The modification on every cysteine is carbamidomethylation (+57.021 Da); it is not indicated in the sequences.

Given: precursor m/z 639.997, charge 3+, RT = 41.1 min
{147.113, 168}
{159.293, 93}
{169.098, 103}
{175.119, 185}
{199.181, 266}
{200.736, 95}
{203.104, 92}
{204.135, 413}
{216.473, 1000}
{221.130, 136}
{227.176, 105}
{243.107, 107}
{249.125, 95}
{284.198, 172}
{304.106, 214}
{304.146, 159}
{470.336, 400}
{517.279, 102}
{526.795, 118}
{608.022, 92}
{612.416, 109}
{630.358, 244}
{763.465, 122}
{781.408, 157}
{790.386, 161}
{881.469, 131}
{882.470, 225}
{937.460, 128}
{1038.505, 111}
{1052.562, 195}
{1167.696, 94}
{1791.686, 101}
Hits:
* HQRPYVVTFCGVNGVGK | high
Modified residues: only the fixed ones
Elemental formula: C85H132N26O23S
Calculated monoisotopic mass: 1916.9679 Da
Intensity explained: 25%
Bonds covered: 7 of 16
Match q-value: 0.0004
From protein: Signal recognition particle receptor subunit alpha (SRPRA, Q3MHE8)
Residues: 416-432
Species: Bos taurus
Measured neutral mass: 1916.969 Da
Interpreted peaks:
- 147.11: y(1)
- 203.10: b(3)-NH3++
- 204.14: y(2)
- 630.36: y(7)
- 781.41: b(6)
- 790.39: y(8)
- 937.46: y(9)
- 1038.51: y(10)

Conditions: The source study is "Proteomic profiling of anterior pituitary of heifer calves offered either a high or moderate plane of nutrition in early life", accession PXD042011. The specimen is from Bos taurus. Experimental condition: material: anterior pituitary; time: 21 weeks of age. Peptides were generated by digestion with trypsin. Fragment spectra were generated by HCD and measured on Q Exactive HF.